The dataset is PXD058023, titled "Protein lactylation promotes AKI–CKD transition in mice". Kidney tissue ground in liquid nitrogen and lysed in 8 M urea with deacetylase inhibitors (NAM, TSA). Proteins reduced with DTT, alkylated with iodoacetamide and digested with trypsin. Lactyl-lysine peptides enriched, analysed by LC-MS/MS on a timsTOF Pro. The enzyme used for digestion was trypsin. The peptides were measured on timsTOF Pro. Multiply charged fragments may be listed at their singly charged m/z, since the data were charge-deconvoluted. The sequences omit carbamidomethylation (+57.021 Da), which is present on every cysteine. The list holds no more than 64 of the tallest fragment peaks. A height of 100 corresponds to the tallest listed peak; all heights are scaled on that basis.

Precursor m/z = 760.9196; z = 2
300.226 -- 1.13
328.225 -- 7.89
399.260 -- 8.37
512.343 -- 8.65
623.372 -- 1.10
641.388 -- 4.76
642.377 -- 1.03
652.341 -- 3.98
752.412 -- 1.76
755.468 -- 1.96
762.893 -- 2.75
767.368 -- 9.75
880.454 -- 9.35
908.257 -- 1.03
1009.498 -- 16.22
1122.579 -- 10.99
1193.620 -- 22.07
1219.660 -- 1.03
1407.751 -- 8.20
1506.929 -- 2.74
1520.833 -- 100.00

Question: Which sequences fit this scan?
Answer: IK[hydroxyisobutyryl]ALELDSNLYR
Certainty: highly likely, 90%
Alternative assignments: none

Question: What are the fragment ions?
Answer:
300.226,a2
328.225,b2
399.260,b3
512.343,b4
623.372,b5-H2O
641.388,b5
652.341,y5
752.412,p-NH3²⁺
767.368,y6
880.454,y7
1009.498,y8
1122.579,y9
1193.620,y10
1407.751,y11
1520.833,p

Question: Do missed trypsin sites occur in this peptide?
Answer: No missed cleavages.